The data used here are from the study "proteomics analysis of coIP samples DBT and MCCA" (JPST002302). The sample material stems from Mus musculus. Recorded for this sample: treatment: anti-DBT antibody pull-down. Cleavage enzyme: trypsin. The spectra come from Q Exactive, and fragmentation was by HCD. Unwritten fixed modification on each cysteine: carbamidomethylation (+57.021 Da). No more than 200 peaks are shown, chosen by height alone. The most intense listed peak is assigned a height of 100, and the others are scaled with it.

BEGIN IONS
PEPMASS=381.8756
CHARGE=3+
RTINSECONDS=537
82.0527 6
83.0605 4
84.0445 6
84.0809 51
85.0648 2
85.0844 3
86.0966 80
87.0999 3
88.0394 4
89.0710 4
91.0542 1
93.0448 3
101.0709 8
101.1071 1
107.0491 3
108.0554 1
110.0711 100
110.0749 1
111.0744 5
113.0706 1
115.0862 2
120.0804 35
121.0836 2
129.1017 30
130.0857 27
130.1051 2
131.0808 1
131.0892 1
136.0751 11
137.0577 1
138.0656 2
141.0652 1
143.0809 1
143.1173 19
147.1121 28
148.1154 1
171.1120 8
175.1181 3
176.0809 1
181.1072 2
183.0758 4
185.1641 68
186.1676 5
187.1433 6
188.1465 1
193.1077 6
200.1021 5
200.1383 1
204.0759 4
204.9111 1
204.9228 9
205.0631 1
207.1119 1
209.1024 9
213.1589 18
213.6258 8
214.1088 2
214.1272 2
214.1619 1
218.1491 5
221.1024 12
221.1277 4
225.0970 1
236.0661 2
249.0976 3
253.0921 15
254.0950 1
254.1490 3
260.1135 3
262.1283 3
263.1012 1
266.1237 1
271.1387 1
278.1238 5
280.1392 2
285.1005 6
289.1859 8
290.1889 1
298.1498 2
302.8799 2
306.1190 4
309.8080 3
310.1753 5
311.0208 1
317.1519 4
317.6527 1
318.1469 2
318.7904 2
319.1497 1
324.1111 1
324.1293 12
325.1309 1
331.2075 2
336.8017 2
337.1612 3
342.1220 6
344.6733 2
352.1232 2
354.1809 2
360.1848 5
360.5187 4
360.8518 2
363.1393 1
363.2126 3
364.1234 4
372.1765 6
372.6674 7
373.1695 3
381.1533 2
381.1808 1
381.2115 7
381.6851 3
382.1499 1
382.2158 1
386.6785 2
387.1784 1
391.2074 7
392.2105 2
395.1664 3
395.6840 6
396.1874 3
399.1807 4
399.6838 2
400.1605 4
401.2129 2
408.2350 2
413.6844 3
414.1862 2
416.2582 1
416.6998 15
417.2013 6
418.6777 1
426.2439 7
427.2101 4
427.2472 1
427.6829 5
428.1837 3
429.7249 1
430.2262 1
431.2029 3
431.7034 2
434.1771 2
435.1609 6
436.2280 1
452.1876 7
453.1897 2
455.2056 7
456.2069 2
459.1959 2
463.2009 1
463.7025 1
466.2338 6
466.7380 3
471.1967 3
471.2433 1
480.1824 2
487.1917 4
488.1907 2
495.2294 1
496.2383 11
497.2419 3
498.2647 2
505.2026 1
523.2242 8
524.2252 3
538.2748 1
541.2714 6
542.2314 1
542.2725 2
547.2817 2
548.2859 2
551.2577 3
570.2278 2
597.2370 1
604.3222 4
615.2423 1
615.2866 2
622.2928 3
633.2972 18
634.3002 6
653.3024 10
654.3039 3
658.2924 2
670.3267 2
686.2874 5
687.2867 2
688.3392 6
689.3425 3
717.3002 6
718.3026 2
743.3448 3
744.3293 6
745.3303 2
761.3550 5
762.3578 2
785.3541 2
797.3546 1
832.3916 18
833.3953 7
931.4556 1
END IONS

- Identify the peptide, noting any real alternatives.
  VLVAQHDAYK
Match confidence: near certain

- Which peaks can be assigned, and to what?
  84.0445 imm(Q-NH3); 84.0809 imm(K-NH3); 85.0844 imm(K-NH3) isotope; 86.0966 imm(L/I); 87.0999 imm(L/I) isotope; 88.0394 imm(D); 101.0709 imm(Q); 101.1071 imm(K); 110.0711 imm(H); 111.0744 imm(H) isotope; 129.1017 y1-H2O; 130.0857 y1-NH3; 130.1051 y1-H2O isotope; 131.0892 y1-NH3 isotope; 136.0751 imm(Y); 143.1173 internal VA-CO; 147.1121 y1; 148.1154 y1 isotope; 171.1120 internal VA; 185.1641 a2; 186.1676 a2 isotope; 200.1021 internal AQ; 213.1589 b2; 225.0970 internal HD-CO; 253.0921 internal HD; 254.0950 internal HD isotope; 266.1237 internal QH; 310.1753 y2; 317.1519 y5^2; 317.6527 y5^2 isotope; 324.1293 internal HDA; 325.1309 internal HDA isotope; 337.1612 internal AQH; 372.1765 y6-H2O^2; 372.6674 y6-NH3^2; 373.1695 y6-NH3^2 isotope; 381.1533 internal QHD; 416.6998 y7^2; 417.2013 y7^2 isotope; 436.2280 internal VAQH; 452.1876 internal AQHD; 453.1897 internal AQHD isotope; 466.2338 y8^2; 466.7380 y8^2 isotope; 487.1917 internal HDAY; 488.1907 internal HDAY isotope; 496.2383 y4; 497.2419 y4 isotope; 615.2866 y5-H2O; 633.2972 y5; 634.3002 y5 isotope; 743.3448 y6-H2O; 744.3293 y6-NH3; 745.3303 y6-NH3 isotope; 761.3550 y6; 762.3578 y6 isotope; 832.3916 y7; 833.3953 y7 isotope; 931.4556 y8
Further peaks fit a co-eluting peptide: HM(+15.99)GLFDHAAK (3+, m/z 381.52): 218.1491 y2; 285.1005 b2; 289.1859 y3; 342.1220 b3; 426.2439 y4; 455.2056 b4; 541.2714 y5; 688.3392 y6; 717.3002 b6